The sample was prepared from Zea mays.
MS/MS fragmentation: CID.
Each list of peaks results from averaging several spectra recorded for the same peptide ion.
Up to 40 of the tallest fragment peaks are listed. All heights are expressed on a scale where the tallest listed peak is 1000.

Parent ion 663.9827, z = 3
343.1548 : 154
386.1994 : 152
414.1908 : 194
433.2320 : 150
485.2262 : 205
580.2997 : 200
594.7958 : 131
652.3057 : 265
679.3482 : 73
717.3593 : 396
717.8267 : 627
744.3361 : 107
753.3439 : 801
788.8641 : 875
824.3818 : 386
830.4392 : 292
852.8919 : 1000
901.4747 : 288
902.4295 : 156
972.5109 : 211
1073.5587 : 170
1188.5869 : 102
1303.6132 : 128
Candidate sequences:
  ADVGAAAMDDTAALHFASQK, 99%
Modified residues: none
Chemical formula: C84H132N24O30S
Theoretical neutral mass: 1988.9262 Da
Share of listed intensity explained: 99%
Bond coverage: 15 of 19
Peaks accounted for: 852.8919 y17++; 788.8641 y15++; 753.3439 y14++; 717.8267 y13++; 717.3593 y6; 824.3818 y16++; 830.4392 y7; 901.4747 y8; 652.3057 y12++; 972.5109 y9; 485.2262 b6; 580.2997 y5; 414.1908 b5; 1073.5587 y10; 902.4295 y18++; 343.1548 b4; 386.1994 a5; 433.2320 y4; 594.7958 y11++; 1303.6132 y12; 744.3361 y14-H2O++; 1188.5869 y11